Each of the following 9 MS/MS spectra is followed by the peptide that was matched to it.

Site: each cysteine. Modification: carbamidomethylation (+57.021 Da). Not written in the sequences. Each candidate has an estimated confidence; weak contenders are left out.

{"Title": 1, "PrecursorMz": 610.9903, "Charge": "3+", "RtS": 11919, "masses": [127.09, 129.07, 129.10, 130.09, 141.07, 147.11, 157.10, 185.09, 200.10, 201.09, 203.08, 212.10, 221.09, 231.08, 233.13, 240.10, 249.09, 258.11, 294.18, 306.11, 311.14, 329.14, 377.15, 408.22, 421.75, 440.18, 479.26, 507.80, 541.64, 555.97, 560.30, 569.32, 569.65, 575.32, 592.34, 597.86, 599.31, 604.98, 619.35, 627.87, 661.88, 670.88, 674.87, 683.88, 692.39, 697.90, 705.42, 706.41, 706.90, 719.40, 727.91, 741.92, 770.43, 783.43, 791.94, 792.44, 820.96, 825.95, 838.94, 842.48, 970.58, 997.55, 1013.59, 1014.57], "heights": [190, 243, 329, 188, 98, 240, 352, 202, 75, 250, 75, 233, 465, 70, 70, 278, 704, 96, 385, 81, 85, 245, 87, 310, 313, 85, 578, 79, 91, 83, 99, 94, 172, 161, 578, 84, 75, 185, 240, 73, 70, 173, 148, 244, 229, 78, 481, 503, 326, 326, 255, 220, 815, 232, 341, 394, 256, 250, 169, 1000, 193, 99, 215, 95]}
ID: [Carbamyl]-M[Oxidation]TGAAEQIKHILANFK (probable, 90%); alternatively M[Oxidation]TGAAEQIK[Carbamyl]HILANFK (outside chance, 5%)
Positional isomers that this scan does not fully resolve.
Modifications: carbamylation on the N-terminus and oxidation on M1 | Bonds covered: 13 of 15 | Precursor neutral mass: 1829.949 Da
Peak identities, taking the likeliest candidate:
842.48	y7
770.43	y14^2
479.26	y4
592.34	y5
706.41	y12^2
705.42	y6
294.18	y2
129.10	y1-18
421.75	y7^2
408.22	y3
240.10	internal EQ-18
820.96	y15^2
201.09	internal AE
329.14	internal AEQ
129.07	internal GA
147.11	y1
741.92	y13^2
970.58	y8
130.09	y1-17
604.98	precursor-18^3
670.88	y11^2
575.32	y5-17
258.11	internal EQ
311.14	internal AEQ-18
597.86	y10-17^2
697.90	y12-17^2
200.10	internal GAA
661.88	y11-18^2

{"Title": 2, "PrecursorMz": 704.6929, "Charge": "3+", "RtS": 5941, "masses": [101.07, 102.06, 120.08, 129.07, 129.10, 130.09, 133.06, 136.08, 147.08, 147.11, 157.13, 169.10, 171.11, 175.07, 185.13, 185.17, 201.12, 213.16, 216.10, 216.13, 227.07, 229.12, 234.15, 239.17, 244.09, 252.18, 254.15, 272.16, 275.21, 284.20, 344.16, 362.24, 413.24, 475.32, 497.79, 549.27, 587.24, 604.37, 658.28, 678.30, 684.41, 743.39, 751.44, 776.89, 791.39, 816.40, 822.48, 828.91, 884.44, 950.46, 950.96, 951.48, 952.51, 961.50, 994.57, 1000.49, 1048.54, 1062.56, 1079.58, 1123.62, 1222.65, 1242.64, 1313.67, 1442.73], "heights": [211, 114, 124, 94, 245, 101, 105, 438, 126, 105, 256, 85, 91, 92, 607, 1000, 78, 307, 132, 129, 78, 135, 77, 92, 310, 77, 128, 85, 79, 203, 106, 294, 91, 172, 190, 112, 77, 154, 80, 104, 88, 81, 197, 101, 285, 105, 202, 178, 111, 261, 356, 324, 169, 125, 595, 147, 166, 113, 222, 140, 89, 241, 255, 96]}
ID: IVDQSQQAYQEAFEISKK (secure, 99%)
Modifications: none | Bonds covered: 12 of 17 | Taxon: Homo sapiens | Precursor neutral mass: 2111.057 Da
Peak identities:
185.17	a2
136.08	immonium Y
950.96	y16^2 13C
213.16	b2
362.24	y3
950.46	y16^2
1313.67	y11
129.10	y1-18
1242.64	y10
1079.58	y9
101.07	immonium Q
822.48	y7
751.44	y6
828.91	y14^2
475.32	y4
604.37	y5
120.08	immonium F
102.06	immonium E
1062.56	y9-17
884.44	y15-17^2
344.16	internal QSQ
147.11	y1
130.09	y1-17
776.89	y13-17^2
275.21	y2

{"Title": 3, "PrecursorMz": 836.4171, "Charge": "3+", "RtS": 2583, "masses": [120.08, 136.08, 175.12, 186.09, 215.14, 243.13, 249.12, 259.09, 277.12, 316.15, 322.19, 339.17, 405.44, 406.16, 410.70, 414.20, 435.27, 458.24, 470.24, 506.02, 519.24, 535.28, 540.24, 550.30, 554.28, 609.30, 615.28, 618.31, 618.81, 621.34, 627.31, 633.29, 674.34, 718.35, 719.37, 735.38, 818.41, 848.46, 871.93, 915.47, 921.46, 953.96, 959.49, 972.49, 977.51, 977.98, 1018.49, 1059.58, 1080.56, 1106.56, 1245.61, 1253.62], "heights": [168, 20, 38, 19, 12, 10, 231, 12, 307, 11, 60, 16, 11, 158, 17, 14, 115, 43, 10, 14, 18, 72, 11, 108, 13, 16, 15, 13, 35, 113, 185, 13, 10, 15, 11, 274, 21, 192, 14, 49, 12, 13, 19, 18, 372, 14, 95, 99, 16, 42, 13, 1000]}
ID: [Carbamyl]-DFYTSITRARFEELNADLFR (secure, 99%)
Modifications: carbamylation on the N-terminus | Bonds covered: 10 of 19 | Precursor neutral mass: 2506.229 Da
Peak identities:
1253.62	y10
977.51	y8
277.12	internal FE
735.38	y6
249.12	internal FE-28
848.46	y7
627.31	y10^2
120.08	immonium F
406.16	internal FEE
435.27	y3
621.34	y5
550.30	y4
322.19	y2
1106.56	y9
175.12	y1
618.81	b10-18^2
136.08	immonium Y
959.49	y8-18
519.24	internal FEEL
718.35	y6-17
414.20	internal LNAD
618.31	y10-18^2
215.14	internal IT
259.09	internal EE
243.13	internal EL

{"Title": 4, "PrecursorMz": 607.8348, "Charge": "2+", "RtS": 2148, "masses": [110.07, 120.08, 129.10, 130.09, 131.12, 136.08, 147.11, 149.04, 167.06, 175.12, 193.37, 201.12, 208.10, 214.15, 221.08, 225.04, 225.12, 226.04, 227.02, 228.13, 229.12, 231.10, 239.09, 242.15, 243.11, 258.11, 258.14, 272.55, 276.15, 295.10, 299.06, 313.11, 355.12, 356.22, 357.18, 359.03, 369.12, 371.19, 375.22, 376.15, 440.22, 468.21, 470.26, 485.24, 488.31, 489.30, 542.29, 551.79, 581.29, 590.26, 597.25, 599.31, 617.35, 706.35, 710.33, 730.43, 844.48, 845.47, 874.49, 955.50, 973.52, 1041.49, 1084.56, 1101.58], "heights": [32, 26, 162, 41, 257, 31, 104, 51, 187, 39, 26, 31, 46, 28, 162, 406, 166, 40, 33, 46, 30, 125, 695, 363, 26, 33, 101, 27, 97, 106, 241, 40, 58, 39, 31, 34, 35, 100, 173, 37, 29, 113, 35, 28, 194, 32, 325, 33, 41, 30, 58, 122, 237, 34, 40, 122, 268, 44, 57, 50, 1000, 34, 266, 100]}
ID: IQENLELVEK (secure, 99%)
Modifications: none | Bonds covered: 9 of 9 | Taxon: Homo sapiens | Precursor neutral mass: 1213.655 Da
Peak identities:
973.52	y8
242.15	b2
542.29	y9-18^2
844.48	y7
1084.56	y9-17
617.35	y5
488.31	y4
375.22	y3
225.12	b2-17
129.10	y1-18
730.43	y6
599.31	precursor-17^2
468.21	b4-17
147.11	y1
258.14	y2-18
371.19	b3
1101.58	y9
276.15	y2
955.50	y8-18
228.13	internal NL
130.09	y1-17
581.29	b5-17
710.33	b6-17
356.22	internal LEL
470.26	internal NLEL
258.11	internal QE
201.12	internal VE-28
357.18	internal ENL
229.12	internal VE
214.15	a2
485.24	b4

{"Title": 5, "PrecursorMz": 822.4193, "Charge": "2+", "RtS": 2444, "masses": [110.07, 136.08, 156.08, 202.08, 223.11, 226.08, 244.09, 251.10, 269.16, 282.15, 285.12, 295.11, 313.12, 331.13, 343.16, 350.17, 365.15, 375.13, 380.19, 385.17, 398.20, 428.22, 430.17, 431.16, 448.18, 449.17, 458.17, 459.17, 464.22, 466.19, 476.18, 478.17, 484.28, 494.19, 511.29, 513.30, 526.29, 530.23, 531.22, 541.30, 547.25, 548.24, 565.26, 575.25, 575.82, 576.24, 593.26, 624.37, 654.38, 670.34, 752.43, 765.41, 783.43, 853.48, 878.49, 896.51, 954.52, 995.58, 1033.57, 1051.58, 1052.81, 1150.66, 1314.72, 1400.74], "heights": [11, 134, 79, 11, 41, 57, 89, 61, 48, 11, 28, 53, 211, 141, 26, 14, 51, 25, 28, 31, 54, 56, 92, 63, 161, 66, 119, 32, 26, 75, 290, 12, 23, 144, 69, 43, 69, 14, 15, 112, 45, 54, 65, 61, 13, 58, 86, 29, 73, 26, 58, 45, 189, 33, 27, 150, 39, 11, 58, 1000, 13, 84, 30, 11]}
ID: ENSYVPTTGAIIEIH (secure, 99%)
Modifications: none | Bonds covered: 12 of 14 | Taxon: Homo sapiens | Precursor neutral mass: 1642.824 Da
Peak identities:
1051.58	y10
476.18	b4-18
313.12	b3-18
494.19	b4
331.13	b3
136.08	immonium Y
541.30	internal PTTGAI
244.09	b2
593.26	b5
1150.66	y11
156.08	y1
466.19	a4
511.29	y4
526.29	y10^2
565.26	a5
575.25	b5-18
251.10	internal SY
576.24	b5-17
1033.57	y10-18
752.43	y7
226.08	b2-18
428.22	internal PTTGA
398.20	y3
365.15	internal NSY
269.16	y2
223.11	internal SY-28
954.52	y9
853.48	y8
624.37	y5
380.19	y3-18
464.22	internal NSYV
350.17	internal SYV
575.82	y11^2
202.08	internal NS
110.07	immonium H
1400.74	y13

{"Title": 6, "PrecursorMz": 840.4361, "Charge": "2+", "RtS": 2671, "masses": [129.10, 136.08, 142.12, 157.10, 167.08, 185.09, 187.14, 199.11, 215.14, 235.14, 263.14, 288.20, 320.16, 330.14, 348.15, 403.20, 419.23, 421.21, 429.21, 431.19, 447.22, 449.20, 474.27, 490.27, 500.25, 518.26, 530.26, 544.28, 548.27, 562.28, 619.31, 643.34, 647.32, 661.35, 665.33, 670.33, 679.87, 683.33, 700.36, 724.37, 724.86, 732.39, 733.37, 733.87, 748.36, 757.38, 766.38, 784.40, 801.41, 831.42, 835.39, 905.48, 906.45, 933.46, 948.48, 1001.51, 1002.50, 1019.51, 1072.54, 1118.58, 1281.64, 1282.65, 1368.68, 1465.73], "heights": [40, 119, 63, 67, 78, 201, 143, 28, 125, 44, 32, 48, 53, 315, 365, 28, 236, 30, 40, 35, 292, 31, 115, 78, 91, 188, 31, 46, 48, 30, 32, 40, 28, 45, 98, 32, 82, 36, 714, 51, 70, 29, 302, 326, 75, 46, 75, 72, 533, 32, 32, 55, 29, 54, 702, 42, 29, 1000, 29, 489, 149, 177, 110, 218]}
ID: ITPSYVAFTPEGERL (secure, 99%)
Modifications: none | Bonds covered: 10 of 14 | Taxon: Homo sapiens | Precursor neutral mass: 1678.858 Da
Peak identities:
1019.51	y9
700.36	y6
948.48	y8
801.41	y7
1118.58	y10
348.15	internal PSY
733.87	y13^2 13C
330.14	internal PSY-18
733.37	y13^2
447.22	internal PSYV
419.23	internal VAFT
1465.73	y13
185.09	internal PS
518.26	internal PSYVA
1282.65	y11 13C
1281.64	y11
187.14	a2
215.14	b2
136.08	immonium Y
474.27	y4
1368.68	y12
665.33	internal PSYVAF
167.08	internal PS-18
766.38	b14-17^2
724.86	y13-17^2
157.10	internal PS-28
320.16	internal AFT
724.37	y13-18^2
288.20	y2
544.28	b5-18
661.35	b6
235.14	internal YV-28
1001.51	y9-18
643.34	b6-18
683.33	y6-17
263.14	internal YV
831.42	precursor-18^2
449.20	internal TPSY
562.28	b5
421.21	internal SYVA
732.39	b7
199.11	internal TP

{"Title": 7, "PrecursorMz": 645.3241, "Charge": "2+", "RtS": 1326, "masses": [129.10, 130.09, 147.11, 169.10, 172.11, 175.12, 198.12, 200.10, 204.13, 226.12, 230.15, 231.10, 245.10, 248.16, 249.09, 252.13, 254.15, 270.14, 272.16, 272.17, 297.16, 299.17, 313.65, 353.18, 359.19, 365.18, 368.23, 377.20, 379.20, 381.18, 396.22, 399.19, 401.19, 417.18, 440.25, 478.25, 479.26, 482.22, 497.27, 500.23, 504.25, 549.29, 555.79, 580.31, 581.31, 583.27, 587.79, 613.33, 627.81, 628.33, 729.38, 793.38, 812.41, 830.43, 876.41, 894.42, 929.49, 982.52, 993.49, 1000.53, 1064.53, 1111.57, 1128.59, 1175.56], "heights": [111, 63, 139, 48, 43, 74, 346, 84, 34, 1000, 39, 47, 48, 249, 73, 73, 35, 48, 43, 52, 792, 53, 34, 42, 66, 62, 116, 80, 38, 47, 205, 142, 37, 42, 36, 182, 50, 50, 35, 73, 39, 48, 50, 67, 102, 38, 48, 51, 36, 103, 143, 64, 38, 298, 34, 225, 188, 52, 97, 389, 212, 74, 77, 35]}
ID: PQAVTM[Oxidation]PATETK (secure, 99%)
Modifications: oxidation on M6 | Bonds covered: 9 of 11 | Taxon: Homo sapiens | Precursor neutral mass: 1288.634 Da
Peak identities:
226.12	b2
297.16	b3
1000.53	y10-64
198.12	a2
830.43	y8-64
248.16	y2
894.42	y8
1064.53	y10
396.22	b4
929.49	y9-64
478.25	y4
729.38	y7-64
399.19	internal PATE
147.11	y1
368.23	a4
129.10	y1-18
628.33	y6-18
993.49	y9
200.10	internal QA
377.20	y3
1128.59	y11-64
500.23	internal PATET
249.09	internal TM[Oxidation]
252.13	internal PAT-18
580.31	b6-64
359.19	y3-18
793.38	y7
130.09	y1-17
299.17	internal QAV
613.33	precursor-64^2
479.26	b5-18
270.14	internal PAT
169.10	internal PA
549.29	y5
587.79	y11-18^2
245.10	internal M[Oxidation]P
231.10	internal TE
172.11	internal QA-28
272.16	internal AVT
417.18	internal TM[Oxidation]PA
230.15	y2-18
379.20	b4-17
1175.56	y11-17
254.15	internal AVT-18
497.27	b5
876.41	y8-18

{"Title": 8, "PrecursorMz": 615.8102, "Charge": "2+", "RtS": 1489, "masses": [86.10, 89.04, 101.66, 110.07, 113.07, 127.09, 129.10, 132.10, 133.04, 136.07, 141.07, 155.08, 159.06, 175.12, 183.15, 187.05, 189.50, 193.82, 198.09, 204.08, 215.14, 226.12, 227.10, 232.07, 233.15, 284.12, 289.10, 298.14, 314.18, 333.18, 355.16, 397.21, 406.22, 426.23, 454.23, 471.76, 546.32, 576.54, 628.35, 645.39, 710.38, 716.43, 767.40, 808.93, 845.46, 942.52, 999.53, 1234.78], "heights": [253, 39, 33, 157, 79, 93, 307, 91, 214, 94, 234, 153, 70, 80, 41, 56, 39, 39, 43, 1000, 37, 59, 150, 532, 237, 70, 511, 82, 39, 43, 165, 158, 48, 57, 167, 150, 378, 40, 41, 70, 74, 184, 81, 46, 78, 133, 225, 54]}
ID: CAGPEAVKGQTL (secure, 99%)
Modifications: only the fixed ones | Bonds covered: 8 of 11 | Taxon: Homo sapiens | Precursor neutral mass: 1229.606 Da
Peak identities:
204.08	a2
232.07	b2
289.10	b3
546.32	y5
86.10	immonium L/I
233.15	y2
999.53	y10
133.04	a1
716.43	y7
355.16	internal AGPE
397.21	internal PEAV
155.08	internal GP
227.10	internal PE
471.76	y9^2
942.52	y9
127.09	internal GP-28
132.10	y1
298.14	internal PEA
845.46	y8
645.39	y6
284.12	internal GPE
226.12	internal AGP
628.35	y6-17
314.18	internal KGQ
215.14	y2-18

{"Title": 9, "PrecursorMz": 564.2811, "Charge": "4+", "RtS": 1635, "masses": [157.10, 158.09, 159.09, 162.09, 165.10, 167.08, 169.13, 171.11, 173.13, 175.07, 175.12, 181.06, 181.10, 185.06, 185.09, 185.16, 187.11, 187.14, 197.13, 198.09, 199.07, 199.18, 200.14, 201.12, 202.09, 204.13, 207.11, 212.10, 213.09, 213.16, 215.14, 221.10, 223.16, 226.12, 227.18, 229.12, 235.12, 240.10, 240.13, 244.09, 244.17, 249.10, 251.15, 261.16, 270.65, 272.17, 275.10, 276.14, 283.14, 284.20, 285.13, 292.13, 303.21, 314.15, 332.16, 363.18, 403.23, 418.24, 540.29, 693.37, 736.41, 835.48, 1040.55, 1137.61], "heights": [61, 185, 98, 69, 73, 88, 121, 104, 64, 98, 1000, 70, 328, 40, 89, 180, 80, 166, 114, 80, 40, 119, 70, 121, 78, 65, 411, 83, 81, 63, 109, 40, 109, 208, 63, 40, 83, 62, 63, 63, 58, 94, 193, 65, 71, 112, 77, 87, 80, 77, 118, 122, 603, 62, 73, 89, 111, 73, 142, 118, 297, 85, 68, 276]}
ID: YQSFQTPQHPSFLFQDKR (probable, 90%)
Modifications: none | Bonds covered: 7 of 17 | Taxon: Homo sapiens | Precursor neutral mass: 2253.095 Da
Peak identities:
175.12	y1
303.21	y2
1137.61	y9
158.09	y1-17
292.13	b2
693.37	y5
363.18	internal PQH
275.10	b2-17
332.16	internal PSF
418.24	y3
1040.55	y8
314.15	internal PSF-18

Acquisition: The specimen is from Homo sapiens. Fragmentation method: HCD.